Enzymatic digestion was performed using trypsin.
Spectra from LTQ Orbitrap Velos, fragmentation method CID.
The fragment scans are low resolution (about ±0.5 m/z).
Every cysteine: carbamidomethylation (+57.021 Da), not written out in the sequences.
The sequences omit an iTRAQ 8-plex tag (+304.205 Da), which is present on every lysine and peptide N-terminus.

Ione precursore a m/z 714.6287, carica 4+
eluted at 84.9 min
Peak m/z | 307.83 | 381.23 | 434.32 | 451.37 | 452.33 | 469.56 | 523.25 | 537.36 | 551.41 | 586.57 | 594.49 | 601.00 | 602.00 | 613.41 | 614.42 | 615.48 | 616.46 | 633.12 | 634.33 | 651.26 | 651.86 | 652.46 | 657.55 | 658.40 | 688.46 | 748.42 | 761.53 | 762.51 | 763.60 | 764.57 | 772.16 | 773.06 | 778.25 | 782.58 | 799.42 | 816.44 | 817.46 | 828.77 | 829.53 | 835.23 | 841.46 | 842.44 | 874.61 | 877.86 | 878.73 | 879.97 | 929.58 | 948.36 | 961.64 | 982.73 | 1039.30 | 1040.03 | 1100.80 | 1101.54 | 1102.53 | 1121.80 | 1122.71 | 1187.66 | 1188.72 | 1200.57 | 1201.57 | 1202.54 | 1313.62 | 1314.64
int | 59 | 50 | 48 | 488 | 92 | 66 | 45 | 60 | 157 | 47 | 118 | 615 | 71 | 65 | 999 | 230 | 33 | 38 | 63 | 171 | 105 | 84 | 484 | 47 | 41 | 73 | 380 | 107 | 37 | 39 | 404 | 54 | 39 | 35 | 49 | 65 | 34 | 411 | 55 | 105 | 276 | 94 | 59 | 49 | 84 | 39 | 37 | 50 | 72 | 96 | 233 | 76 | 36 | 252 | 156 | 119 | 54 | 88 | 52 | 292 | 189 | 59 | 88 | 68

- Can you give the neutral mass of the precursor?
  The expression (m/z − 1.00728) × 4 evaluates to 2854.486 Da.

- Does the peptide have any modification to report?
  None.

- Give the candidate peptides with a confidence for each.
  1. EYDEPYVLLQNPESLFYK | 0.99

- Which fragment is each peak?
  614.42 [y_2]; 601.00 [b_7 2+]; 451.37 [y_1]; 657.55 [b_8 2+]; 828.77 [y_11 2+]; 772.16 [y_10 2+]; 761.53 [y_3]; 1200.57 [b_7]; 841.46 [b_4]; 1101.54 [b_6]; 1039.30 [b_15-H2O 2+]; 615.48 [y_2 M+1]; 1201.57 [b_7 M+1]; 551.41 [b_6 2+]; 1102.53 [b_6 M+1]; 1121.80 [b_16 2+ or y_16-NH3 2+]; 594.49 [y_7 2+]; 762.51 [y_3 M+1]; 835.23 [b_11 2+]; 982.73 [b_14-H2O 2+]; 842.44 [b_4 M+1]; 452.33 [y_1 M+1]; 1313.62 [b_8]; 1187.66 [y_7]; 961.64 [y_5]; 1314.64 [b_8 M+1]; 307.83 [y_2 2+]; 874.61 [y_4]; 1188.72 [y_7 M+1]; 381.23 [y_3 2+]

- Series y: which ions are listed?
  y1, y2, y3, y4, y5, y7, y10 and y11.

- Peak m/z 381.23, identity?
  It is y_3 2+ at m/z 381.23: the last 3 residues (FYK), charge 2+.

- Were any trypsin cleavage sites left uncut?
  The peptide contains none.